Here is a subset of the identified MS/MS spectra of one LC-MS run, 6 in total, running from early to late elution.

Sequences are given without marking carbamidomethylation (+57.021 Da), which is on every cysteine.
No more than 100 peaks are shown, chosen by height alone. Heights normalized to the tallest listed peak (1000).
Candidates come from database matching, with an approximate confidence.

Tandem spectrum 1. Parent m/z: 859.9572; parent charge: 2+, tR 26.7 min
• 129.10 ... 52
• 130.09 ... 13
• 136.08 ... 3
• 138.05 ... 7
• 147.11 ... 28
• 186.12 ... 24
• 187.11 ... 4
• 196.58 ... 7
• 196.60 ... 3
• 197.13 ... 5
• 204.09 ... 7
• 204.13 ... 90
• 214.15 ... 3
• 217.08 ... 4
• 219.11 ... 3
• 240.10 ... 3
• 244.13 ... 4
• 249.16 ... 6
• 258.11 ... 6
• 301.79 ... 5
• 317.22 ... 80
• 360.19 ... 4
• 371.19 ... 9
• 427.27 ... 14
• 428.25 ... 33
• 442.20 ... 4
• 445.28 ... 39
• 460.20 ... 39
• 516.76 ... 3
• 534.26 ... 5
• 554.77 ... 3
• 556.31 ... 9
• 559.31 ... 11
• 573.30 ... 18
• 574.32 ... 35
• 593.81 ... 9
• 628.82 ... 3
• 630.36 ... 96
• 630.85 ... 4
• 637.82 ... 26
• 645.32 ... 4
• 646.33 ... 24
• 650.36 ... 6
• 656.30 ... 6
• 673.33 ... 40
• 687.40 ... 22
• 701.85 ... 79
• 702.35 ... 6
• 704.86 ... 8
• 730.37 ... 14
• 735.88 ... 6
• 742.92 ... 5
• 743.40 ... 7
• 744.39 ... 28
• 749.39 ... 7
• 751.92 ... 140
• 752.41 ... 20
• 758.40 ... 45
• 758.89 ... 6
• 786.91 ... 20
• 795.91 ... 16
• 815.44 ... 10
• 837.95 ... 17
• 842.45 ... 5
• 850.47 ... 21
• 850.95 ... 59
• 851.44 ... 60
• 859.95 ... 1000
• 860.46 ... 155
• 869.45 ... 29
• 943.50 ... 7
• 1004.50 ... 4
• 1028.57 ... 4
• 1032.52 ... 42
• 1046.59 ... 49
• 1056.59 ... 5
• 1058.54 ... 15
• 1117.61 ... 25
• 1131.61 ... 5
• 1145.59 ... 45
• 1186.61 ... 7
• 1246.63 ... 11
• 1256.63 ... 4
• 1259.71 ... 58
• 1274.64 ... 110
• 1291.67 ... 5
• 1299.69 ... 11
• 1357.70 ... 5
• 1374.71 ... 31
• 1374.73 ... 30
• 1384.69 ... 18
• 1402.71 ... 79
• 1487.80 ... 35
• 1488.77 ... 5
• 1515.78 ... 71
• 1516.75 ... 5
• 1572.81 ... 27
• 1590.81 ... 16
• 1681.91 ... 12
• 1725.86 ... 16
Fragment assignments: 147.11 [y1+]; 204.13 [y2+]; 317.22 [y3+]; 445.28 [y4+]; 574.32 [y5+]; 687.40 [y6+]; 850.47 [y7+]; 1046.59 [y9+]; 1259.71 [y11+]; 630.36 [y11++]; 1374.73 [y12+]; 751.92 [y13++]; 217.08 [b2+]; 460.20 [b4+]; 673.33 [b6+]; 869.45 [b8+]; 1032.52 [b9+]; 516.76 [b9++]; 1145.59 [b10+]; 573.30 [b10++]; 1274.64 [b11+]; 637.82 [b11++]; 1402.71 [b12+]; 701.85 [b12++]; 1515.78 [b13+]; 758.40 [b13++]; 1572.81 [b14+]; 786.91 [b14++]; 129.10 [y1-H2O+]; 130.09 [y1-NH3+]; 186.12 [y2-H2O+]; 187.11 [y2-NH3+]; 427.27 [y4-H2O+]; 428.25 [y4-NH3+]; 556.31 [y5-H2O+]; 1028.57 [y9-H2O+]; 1357.70 [y12-NH3+]; 742.92 [y13-H2O++]; 743.40 [y13-NH3++]; 442.20 [b4-H2O+]; 656.30 [b6-NH3+]; 1256.63 [b11-H2O+]; 628.82 [b11-H2O++]; 1384.69 [b12-H2O+]; 749.39 [b13-H2O++]; 1117.61 [a10+]; 850.95 [precursor-H2O++]; 859.95 [precursor++]; 197.13 [internal PV]; 240.10 [internal EQ-H2O]; 244.13 [internal DK]; 258.11 [internal EQ]; 360.19 [internal PVY]; 371.19 [internal IEQ]; 136.08 [imm. Y]; 702.35 [b12++ iso1]; 752.41 [y13++ iso1]; 758.89 [b13++ iso1]; 860.46 [precursor++ iso1]
Best match: TDKDGRPVYIEQLGK [high, 99%]
Species: Sordaria macrospora

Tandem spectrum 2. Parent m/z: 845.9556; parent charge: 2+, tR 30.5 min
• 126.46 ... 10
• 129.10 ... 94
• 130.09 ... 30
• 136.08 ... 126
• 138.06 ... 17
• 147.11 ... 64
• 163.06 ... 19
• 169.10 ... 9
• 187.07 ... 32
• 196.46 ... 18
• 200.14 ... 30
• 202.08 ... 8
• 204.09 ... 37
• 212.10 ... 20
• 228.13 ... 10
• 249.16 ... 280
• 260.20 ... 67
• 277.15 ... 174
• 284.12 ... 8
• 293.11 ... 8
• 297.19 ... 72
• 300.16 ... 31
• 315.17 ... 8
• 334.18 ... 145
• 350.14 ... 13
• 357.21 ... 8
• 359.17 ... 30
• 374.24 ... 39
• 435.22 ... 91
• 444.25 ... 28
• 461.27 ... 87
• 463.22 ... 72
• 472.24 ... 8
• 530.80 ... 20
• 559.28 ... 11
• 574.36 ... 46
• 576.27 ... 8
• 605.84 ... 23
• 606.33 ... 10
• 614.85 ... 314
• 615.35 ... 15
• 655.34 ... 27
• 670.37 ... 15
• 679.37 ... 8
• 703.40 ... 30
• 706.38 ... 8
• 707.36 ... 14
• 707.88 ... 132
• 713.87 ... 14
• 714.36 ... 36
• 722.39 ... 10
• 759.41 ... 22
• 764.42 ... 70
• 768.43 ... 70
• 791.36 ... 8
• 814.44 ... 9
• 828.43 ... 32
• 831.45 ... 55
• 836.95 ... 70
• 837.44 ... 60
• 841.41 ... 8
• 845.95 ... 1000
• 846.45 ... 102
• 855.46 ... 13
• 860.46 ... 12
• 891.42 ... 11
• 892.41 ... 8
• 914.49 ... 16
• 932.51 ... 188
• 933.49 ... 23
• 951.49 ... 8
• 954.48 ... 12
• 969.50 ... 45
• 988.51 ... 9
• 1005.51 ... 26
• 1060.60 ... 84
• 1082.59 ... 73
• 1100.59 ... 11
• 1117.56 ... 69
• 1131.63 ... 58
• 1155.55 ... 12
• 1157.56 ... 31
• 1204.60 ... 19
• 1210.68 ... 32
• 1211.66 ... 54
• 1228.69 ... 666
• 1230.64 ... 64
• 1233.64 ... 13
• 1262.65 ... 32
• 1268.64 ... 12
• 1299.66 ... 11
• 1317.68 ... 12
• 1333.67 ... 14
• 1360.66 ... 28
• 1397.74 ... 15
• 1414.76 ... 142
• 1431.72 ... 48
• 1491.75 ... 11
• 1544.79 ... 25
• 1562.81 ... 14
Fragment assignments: 147.11 [y1+]; 260.20 [y2+]; 374.24 [y3+]; 461.27 [y4+]; 574.36 [y5+]; 703.40 [y6+]; 831.45 [y7+]; 932.51 [y8+]; 1060.60 [y9+]; 530.80 [y9++]; 1131.63 [y10+]; 1228.69 [y11+]; 614.85 [y11++]; 679.37 [y12++]; 1414.76 [y13+]; 707.88 [y13++]; 764.42 [y14++]; 277.15 [b2+]; 334.18 [b3+]; 463.22 [b4+]; 759.41 [b7+]; 988.51 [b9+]; 1117.56 [b10+]; 559.28 [b10++]; 1230.64 [b11+]; 1317.68 [b12+]; 1431.72 [b13+]; 1544.79 [b14+]; 129.10 [y1-H2O+]; 130.09 [y1-NH3+]; 357.21 [y3-NH3+]; 444.25 [y4-NH3+]; 814.44 [y7-NH3+]; 914.49 [y8-H2O+]; 1210.68 [y11-H2O+]; 1211.66 [y11-NH3+]; 605.84 [y11-H2O++]; 606.33 [y11-NH3++]; 670.37 [y12-H2O++]; 1397.74 [y13-NH3+]; 1299.66 [b12-H2O+]; 707.36 [b13-H2O++]; 249.16 [a2+]; 435.22 [a4+]; 836.95 [precursor-H2O++]; 837.44 [precursor-NH3++]; 845.95 [precursor++]; 169.10 [internal PA]; 187.07 [internal GE]; 200.14 [internal AK]; 202.08 [internal SN]; 228.13 [internal NL]; 284.12 [internal GEP]; 297.19 [internal PAK]; 300.16 [internal LGE]; 315.17 [internal ISN]; 655.34 [internal PAKTQE]; 136.08 [imm. Y]; 615.35 [y11++ iso1]; 846.45 [precursor++ iso1]
Best match: YLGEPAKTQEISNLK [high, 99%]
Species: Sordaria macrospora

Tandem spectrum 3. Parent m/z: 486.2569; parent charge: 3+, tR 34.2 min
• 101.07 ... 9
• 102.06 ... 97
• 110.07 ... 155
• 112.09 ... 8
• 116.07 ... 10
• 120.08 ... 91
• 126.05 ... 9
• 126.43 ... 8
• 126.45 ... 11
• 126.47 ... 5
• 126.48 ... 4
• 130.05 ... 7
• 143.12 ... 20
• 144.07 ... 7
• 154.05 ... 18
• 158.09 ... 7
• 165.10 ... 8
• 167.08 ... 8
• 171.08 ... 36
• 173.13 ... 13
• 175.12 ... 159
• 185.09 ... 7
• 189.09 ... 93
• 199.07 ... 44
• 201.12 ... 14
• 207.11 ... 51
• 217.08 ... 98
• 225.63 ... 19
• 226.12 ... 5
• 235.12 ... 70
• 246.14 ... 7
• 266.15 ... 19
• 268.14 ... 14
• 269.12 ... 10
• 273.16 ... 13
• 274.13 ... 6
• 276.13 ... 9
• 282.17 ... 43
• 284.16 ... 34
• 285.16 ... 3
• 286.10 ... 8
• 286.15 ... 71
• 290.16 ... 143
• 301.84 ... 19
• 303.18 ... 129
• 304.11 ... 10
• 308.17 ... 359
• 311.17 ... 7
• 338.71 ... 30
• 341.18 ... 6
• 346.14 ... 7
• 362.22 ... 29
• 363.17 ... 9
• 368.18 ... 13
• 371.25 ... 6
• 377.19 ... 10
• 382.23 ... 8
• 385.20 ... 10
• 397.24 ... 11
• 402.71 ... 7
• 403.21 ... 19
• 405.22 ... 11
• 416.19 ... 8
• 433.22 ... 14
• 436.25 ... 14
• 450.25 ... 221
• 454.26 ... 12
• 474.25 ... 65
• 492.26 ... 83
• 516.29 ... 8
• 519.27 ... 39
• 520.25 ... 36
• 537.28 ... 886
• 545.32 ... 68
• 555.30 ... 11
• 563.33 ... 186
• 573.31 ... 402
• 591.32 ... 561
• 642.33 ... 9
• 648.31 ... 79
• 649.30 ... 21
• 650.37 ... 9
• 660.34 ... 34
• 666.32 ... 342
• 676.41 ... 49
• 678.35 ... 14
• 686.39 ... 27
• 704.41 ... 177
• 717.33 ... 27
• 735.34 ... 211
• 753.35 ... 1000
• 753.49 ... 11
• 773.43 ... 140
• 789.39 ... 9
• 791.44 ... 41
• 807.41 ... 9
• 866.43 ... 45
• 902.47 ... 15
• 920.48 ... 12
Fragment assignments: 175.12 [y1+]; 303.18 [y2+]; 450.25 [y3+]; 225.63 [y3++]; 537.28 [y4+]; 666.32 [y5+]; 753.35 [y6+]; 866.43 [y7+]; 308.17 [b3+]; 405.22 [b4+]; 492.26 [b5+]; 591.32 [b6+]; 704.41 [b7+]; 791.44 [b8+]; 920.48 [b9+]; 158.09 [y1-NH3+]; 285.16 [y2-H2O+]; 286.15 [y2-NH3+]; 433.22 [y3-NH3+]; 519.27 [y4-H2O+]; 520.25 [y4-NH3+]; 648.31 [y5-H2O+]; 735.34 [y6-H2O+]; 368.18 [y6-H2O++]; 290.16 [b3-H2O+]; 474.25 [b5-H2O+]; 573.31 [b6-H2O+]; 686.39 [b7-H2O+]; 773.43 [b8-H2O+]; 902.47 [b9-H2O+]; 143.12 [a2+]; 563.33 [a6+]; 676.41 [a7+]; 167.08 [internal PS-H2O]; 173.13 [internal IS-CO]; 185.09 [internal PS]; 189.09 [internal SE-CO]; 199.07 [internal SE-H2O]; 201.12 [internal IS]; 217.08 [internal SE]; 235.12 [internal HP]; 266.15 [internal PSV-H2O]; 276.13 [internal FQ]; 284.16 [internal PSV]; 286.10 [internal SES-H2O]; 304.11 [internal SES]; 363.17 [internal SFQ]; 397.24 [internal PSVI]; 101.07 [imm. Q]; 102.06 [imm. E]; 110.07 [imm. H]; 112.09 [imm. R-NH3]; 120.08 [imm. F]
Best match: GIHPSVISESFQR [high, 99%]
Species: Sordaria macrospora

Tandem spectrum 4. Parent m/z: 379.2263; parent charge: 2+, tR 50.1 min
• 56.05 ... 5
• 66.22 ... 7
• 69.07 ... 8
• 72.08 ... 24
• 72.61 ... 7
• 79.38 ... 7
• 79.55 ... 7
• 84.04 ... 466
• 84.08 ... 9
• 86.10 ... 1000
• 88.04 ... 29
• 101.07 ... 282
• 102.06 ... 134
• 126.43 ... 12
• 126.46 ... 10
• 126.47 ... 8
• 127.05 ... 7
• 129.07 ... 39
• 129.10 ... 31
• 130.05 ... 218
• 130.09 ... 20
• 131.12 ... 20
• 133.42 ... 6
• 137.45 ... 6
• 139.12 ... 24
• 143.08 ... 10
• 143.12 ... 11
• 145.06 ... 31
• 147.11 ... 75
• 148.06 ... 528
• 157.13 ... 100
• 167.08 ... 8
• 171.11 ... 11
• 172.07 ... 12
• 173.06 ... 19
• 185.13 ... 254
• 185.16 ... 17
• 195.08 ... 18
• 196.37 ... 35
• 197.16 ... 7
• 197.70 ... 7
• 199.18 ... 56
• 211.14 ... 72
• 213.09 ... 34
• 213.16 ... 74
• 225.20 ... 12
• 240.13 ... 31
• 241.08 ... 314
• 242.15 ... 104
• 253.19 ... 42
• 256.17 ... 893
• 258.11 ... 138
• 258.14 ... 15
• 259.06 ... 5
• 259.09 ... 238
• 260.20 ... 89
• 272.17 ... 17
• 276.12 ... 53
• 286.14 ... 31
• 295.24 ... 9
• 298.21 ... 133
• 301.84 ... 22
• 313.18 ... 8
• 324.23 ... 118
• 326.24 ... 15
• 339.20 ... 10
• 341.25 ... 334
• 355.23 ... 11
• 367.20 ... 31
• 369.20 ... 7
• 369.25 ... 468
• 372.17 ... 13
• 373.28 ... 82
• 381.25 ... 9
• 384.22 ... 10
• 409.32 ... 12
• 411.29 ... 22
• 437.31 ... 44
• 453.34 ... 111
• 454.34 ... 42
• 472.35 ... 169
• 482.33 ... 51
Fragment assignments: 148.06 [y1+]; 276.12 [y2+]; 185.13 [b2+]; 256.17 [b3+]; 369.25 [b4+]; 482.33 [b5+]; 130.05 [y1-H2O+]; 258.11 [y2-H2O+]; 259.09 [y2-NH3+]; 372.17 [y3-NH3+]; 157.13 [a2+]; 341.25 [a4+]; 454.34 [a5+]; 143.08 [internal AA]; 242.15 [internal LQ]; 298.21 [internal ALL]; 355.23 [internal LLQ]; 84.04 [imm. E-H2O]; 86.10 [imm. L/I]; 101.07 [imm. Q]; 102.06 [imm. E]
Best match: IAALLQE [fairly high, 95%]
Species: Sordaria macrospora

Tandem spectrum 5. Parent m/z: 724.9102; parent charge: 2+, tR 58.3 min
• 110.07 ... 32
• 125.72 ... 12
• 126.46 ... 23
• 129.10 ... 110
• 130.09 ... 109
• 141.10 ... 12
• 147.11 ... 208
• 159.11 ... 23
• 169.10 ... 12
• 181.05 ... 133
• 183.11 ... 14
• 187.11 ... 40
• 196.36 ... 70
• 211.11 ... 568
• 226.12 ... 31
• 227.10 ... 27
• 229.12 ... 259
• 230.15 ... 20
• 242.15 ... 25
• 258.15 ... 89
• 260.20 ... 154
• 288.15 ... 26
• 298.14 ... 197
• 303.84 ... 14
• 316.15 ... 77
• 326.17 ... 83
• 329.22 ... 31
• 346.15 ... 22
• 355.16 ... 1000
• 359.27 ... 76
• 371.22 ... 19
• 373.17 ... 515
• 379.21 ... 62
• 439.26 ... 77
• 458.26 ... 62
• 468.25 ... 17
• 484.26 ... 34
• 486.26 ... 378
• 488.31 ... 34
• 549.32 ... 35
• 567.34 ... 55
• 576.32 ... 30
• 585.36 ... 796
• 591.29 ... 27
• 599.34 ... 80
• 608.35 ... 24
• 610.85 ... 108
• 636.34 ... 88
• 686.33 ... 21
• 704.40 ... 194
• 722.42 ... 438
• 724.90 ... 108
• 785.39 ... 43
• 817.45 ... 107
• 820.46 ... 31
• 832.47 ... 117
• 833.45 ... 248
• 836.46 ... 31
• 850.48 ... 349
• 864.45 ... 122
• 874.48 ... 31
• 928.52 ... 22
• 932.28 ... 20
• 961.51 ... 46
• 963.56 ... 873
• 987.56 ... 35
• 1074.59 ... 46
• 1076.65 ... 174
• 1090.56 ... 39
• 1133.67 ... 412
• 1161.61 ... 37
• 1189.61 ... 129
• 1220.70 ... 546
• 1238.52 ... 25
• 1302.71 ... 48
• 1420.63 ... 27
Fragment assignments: 147.11 [y1+]; 260.20 [y2+]; 359.27 [y3+]; 488.31 [y4+]; 585.36 [y5+]; 722.42 [y6+]; 850.48 [y7+]; 963.56 [y8+]; 1076.65 [y9+]; 1133.67 [y10+]; 567.34 [y10++]; 1220.70 [y11+]; 610.85 [y11++]; 229.12 [b2+]; 316.15 [b3+]; 373.17 [b4+]; 486.26 [b5+]; 599.34 [b6+]; 864.45 [b8+]; 961.51 [b9+]; 1090.56 [b10+]; 1302.71 [b12+]; 129.10 [y1-H2O+]; 130.09 [y1-NH3+]; 832.47 [y7-H2O+]; 833.45 [y7-NH3+]; 211.11 [b2-H2O+]; 298.14 [b3-H2O+]; 355.16 [b4-H2O+]; 288.15 [a3+]; 836.46 [a8+]; 159.11 [internal VS-CO]; 169.10 [internal VS-H2O]; 187.11 [internal VS]; 227.10 [internal PE]; 242.15 [internal IQ]; 258.15 [internal SGI]; 326.17 [internal PEV]; 379.21 [internal IQH]; 439.26 [internal PEVL]; 110.07 [imm. H]
Best match: (ac)-SVSGIIQHPEVLK [high, 99%]
Species: Sordaria macrospora

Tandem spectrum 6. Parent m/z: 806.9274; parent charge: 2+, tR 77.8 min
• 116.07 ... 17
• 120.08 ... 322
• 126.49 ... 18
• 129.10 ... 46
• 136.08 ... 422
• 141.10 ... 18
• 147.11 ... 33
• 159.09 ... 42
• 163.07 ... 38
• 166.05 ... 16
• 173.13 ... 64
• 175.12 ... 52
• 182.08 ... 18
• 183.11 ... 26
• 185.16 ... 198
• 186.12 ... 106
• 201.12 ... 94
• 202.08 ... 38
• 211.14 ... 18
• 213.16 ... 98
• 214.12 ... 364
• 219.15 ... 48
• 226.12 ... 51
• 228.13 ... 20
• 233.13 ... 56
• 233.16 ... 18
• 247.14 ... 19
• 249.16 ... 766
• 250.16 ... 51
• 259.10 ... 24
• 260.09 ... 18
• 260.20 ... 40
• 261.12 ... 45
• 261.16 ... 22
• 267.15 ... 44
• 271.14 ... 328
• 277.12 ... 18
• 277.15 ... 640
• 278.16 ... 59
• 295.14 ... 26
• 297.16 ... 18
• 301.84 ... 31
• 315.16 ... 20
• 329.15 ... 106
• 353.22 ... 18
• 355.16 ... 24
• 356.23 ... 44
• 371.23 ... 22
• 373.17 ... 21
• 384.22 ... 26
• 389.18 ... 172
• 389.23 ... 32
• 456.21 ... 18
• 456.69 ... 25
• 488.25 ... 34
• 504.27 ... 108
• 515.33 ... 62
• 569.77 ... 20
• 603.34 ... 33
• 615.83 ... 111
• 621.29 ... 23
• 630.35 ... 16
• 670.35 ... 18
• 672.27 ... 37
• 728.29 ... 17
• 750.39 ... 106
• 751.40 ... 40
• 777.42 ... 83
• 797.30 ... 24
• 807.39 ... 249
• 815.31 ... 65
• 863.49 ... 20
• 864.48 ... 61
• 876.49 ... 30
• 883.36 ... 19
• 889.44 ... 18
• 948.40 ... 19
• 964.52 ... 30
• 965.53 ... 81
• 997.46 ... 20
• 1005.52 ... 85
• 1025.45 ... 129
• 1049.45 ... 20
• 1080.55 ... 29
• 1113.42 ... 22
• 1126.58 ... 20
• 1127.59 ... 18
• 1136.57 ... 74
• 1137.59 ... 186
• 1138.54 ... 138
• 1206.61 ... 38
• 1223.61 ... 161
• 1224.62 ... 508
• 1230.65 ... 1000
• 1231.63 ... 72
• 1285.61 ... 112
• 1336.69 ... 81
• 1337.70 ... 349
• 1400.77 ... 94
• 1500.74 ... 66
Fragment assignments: 147.11 [y1+]; 260.20 [y2+]; 389.23 [y3+]; 504.27 [y4+]; 603.34 [y5+]; 750.39 [y6+]; 863.49 [y7+]; 964.52 [y8+]; 1136.57 [y10+]; 1223.61 [y11+]; 1336.69 [y12+]; 277.15 [b2+]; 1224.62 [b11+]; 129.10 [y1-H2O+]; 371.23 [y3-H2O+]; 1206.61 [b11-H2O+]; 249.16 [a2+]; 260.09 [internal SGD]; 373.17 [internal ISGD]; 120.08 [imm. F]; 136.08 [imm. Y]; 250.16 [a2+ iso1]; 278.16 [b2+ iso1]; 751.40 [y6+ iso1]
Best match: IYISGDTLFVDELK [high, 99%]
Species: Sordaria macrospora

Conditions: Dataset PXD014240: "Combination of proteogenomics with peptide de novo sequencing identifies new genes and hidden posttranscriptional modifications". Source species: Sordaria macrospora. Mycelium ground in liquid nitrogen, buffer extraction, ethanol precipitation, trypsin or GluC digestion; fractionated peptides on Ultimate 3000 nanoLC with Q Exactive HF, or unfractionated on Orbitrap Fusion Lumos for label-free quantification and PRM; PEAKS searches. The sample: strain: R19027 (wild type); genotype: wild type; genome: PRJNA391581; material: mycelium; time: 7 days; medium: BMM liquid medium; method: trypsin digestion, pH 8. Proteolytic enzyme: trypsin.